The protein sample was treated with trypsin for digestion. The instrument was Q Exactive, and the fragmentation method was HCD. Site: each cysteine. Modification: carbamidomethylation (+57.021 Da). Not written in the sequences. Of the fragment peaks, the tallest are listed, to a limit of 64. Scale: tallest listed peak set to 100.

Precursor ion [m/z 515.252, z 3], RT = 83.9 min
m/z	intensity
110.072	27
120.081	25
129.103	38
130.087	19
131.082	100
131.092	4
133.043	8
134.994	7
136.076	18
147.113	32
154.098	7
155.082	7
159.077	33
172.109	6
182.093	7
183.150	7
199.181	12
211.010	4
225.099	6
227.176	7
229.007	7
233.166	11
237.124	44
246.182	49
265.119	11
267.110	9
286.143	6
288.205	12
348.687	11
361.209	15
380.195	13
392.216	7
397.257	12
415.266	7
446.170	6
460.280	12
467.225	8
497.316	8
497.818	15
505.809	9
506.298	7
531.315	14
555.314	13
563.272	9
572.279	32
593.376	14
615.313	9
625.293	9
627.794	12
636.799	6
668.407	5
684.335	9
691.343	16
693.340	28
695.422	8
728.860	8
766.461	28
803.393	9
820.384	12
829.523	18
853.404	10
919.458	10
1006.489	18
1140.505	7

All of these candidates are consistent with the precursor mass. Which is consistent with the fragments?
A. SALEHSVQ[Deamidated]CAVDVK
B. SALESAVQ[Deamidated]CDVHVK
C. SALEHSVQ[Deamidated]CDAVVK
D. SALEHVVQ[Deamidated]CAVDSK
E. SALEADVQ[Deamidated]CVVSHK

SALEHSVQ[Deamidated]CAVDVK, candidate A. The number of matched b and y ions is 16 for A, 7 for B, 14 for C, 7 for D and 6 for E.

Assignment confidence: 0.99
Ion assignments:
147.113: y1 +K
246.182: y2 +V
361.209: y3 +D
460.280: y4 +V
531.315: y5 +A
691.343: y6 +C
820.384: y7 +Q[Deamidated]
919.458: y8 +V
1006.489: y9 +S
572.279: y10^2+ +H
636.799: y11^2+ +E
693.340: y12^2+ +L
728.860: y13^2+ +A
159.077: b2 +SA
625.293: b6
853.404: b8 +VQ[Deamidated]
129.103: y1-H2O
130.087: y1-NH3
563.272: y10-H2O^2+
627.794: y11-H2O^2+
684.335: y12-H2O^2+
131.082: a2
225.099: int. HS
267.110: int. EH
380.195: int. LEH
446.170: int. CAVD
467.225: int. LEHS
110.072: immonium H
133.043: immonium C(cam)
131.092: y1-NH3 13C